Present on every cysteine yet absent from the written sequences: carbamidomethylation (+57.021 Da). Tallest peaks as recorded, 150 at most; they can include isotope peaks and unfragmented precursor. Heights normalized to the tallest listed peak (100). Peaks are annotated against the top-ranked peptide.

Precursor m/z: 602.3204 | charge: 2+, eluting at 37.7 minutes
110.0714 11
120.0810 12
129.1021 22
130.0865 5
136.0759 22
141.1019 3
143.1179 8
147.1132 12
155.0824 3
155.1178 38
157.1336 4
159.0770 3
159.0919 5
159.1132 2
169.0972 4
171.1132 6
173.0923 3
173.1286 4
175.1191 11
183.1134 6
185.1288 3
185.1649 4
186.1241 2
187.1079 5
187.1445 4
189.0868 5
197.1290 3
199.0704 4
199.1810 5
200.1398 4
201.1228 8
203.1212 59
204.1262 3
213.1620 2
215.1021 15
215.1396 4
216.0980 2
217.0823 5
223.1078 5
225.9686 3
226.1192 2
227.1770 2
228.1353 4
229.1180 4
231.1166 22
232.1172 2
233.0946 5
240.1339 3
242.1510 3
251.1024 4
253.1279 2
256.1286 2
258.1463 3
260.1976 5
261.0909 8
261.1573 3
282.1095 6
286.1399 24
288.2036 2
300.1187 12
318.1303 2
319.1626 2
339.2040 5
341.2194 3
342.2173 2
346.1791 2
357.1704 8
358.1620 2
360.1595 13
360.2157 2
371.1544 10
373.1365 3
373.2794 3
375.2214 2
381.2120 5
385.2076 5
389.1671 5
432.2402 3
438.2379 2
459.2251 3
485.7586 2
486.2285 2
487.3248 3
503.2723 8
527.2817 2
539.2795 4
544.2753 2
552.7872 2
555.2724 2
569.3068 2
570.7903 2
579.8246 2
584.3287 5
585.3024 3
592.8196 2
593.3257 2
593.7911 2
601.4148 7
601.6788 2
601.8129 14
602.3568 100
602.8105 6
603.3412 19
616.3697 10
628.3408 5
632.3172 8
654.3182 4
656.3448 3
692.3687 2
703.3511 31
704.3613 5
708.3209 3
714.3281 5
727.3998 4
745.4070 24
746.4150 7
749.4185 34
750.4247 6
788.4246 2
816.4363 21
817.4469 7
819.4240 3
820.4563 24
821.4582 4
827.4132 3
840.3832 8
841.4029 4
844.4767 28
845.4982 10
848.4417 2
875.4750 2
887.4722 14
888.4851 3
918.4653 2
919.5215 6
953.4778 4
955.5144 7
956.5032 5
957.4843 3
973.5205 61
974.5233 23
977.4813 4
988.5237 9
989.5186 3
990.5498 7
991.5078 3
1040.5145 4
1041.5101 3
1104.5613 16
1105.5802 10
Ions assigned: 147.1132 -> y1 +K | 260.1976 -> y2 +L | 373.2794 -> y3 +L | 487.3248 -> y4 +N | 616.3697 -> y5 +E | 745.4070 -> y6 +E | 844.4767 -> y7 +V | 973.5205 -> y8 +E | 1104.5613 -> y9 +M | 552.7872 -> y9²⁺ | 231.1166 -> b2 +VM | 360.1595 -> b3 +E | 459.2251 -> b4 +V | 129.1021 -> y1-H2O | 130.0865 -> y1-NH3 | 727.3998 -> y6-H2O | 955.5144 -> y8-H2O | 956.5032 -> y8-NH3 | 544.2753 -> y9-NH3²⁺ | 203.1212 -> a2 | 341.2194 -> internal NLL | 358.1620 -> internal EVE | 373.1365 -> internal EEN | 204.1262 -> a2 iso1 | 232.1172 -> b2 iso1 | 746.4150 -> y6 iso1 | 974.5233 -> y8 iso1
Suggested sequence: VMEVEENLLK [confident]
Modifications: none
Calculated monoisotopic mass: 1202.6217 Da
Precursor mass error: +3.8 ppm
Matched intensity: 29%
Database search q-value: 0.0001
Precursor neutral mass: 1202.626 Da

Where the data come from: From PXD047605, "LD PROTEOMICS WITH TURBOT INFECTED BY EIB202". Sample origin: Scophthalmus maximus. Sample conditions: material: liver lipid droplets; time: 48 hours post-injection; treatment: PBS injection (control). Digested with trypsin. Instrument: Q Exactive HF (fragmentation by HCD).